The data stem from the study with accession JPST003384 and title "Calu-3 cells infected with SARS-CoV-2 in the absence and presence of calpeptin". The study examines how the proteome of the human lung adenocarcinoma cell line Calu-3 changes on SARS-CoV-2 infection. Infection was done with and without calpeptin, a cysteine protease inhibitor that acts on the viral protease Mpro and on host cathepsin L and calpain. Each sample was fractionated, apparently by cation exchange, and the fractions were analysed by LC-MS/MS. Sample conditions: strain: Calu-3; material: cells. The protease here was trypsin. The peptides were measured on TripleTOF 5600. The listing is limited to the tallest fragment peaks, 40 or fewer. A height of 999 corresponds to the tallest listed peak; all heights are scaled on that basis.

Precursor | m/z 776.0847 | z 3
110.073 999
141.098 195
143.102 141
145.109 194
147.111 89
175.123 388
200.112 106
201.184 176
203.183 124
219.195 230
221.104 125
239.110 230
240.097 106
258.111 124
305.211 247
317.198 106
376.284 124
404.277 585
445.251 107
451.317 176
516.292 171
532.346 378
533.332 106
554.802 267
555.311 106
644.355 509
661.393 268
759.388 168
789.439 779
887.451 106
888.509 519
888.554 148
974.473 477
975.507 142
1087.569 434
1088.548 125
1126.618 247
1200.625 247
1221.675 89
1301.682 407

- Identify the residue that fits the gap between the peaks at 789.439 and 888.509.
  The residue mass of valine (V) is 99.068, which matches the gap of 99.070.

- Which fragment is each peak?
  110.073 imm H, 789.439 b4, 404.277 b1, 888.509 b5, 644.355 y6, 974.473 y9, 1087.569 y10, 1301.682 y12, 175.123 y1, 532.346 b2, 661.393 b3, 554.802 b7-18^2+, 1126.618 b7, 1200.625 y11, 516.292 y5, 759.388 y7, 258.111 int. QE, 376.284 a1, 445.251 y4, 555.311 b7-17^2+, 887.451 y8, 240.097 int. QE-18, 317.198 y3, 1221.675 b8-18

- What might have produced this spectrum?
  {"[iTRAQ8plex]-VQEQVHTLLSQDQAQAAR": "99%"}